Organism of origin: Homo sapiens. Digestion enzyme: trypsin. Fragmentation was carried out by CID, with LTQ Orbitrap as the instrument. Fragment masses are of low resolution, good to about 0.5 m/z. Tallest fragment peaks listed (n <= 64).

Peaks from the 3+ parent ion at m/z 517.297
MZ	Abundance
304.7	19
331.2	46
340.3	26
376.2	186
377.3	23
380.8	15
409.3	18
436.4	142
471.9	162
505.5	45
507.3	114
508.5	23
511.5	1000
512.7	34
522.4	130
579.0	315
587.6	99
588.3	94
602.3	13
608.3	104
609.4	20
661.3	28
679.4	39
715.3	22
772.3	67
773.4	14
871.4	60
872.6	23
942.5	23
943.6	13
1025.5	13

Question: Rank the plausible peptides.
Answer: [+229.1629]-AWDIGVATMK[+229.1629]
Match probability: 99%

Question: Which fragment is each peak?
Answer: y4²⁺ (340.3); y1 (376.2); y1 isotope (377.3); b6²⁺ (436.4); b7²⁺ (471.9); y2 (507.3); y2 isotope (508.5); p-H2O³⁺ (511.5); b8²⁺ (522.4); b9-H2O²⁺ (579.0); b9²⁺ (587.6); b3 (602.3); y3 (608.3); y3 isotope (609.4); y4-H2O (661.3); y4 (679.4); b4 (715.3); b5 (772.3); b5 isotope (773.4); b6 (871.4); b6 isotope (872.6); b7 (942.5); b7 isotope (943.6)